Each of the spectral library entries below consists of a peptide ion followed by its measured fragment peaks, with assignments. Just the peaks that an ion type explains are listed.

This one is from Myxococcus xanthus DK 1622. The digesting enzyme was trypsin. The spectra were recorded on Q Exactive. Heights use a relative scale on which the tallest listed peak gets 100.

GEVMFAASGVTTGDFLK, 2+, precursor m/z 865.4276
Mz 120.081 Int 44 (imm. F)
Mz 129.103 Int 20 (y1-H2O)
Mz 147.113 Int 14 (y1)
Mz 159.077 Int 13 (a2)
Mz 187.071 Int 62 (b2)
Mz 191.118 Int 7 (int. FA-CO)
Mz 203.121 Int 8 (int. VM-CO)
Mz 219.113 Int 10 (int. FA)
Mz 231.116 Int 11 (int. VM)
Mz 251.122 Int 14 (int. MF-CO)
Mz 258.145 Int 22 (a3)
Mz 260.198 Int 10 (y2)
Mz 279.116 Int 15 (int. MF)
Mz 286.140 Int 100 (b3)
Mz 350.153 Int 15 (int. MFA)
Mz 378.184 Int 7 (int. VMF)
Mz 407.265 Int 15 (y3)
Mz 417.180 Int 10 (b4)
Mz 433.209 Int 14 (int. GDFL)
Mz 522.293 Int 8 (y4)
Mz 579.314 Int 18 (y5)
Mz 680.362 Int 17 (y6)
Mz 781.409 Int 41 (y7)
Mz 880.476 Int 15 (y8)
Mz 937.497 Int 41 (y9)
Mz 1024.529 Int 72 (y10)
Mz 1095.567 Int 67 (y11)
Mz 1166.604 Int 66 (y12)
Mz 1313.679 Int 54 (y13)
Estimated confidence: 0.99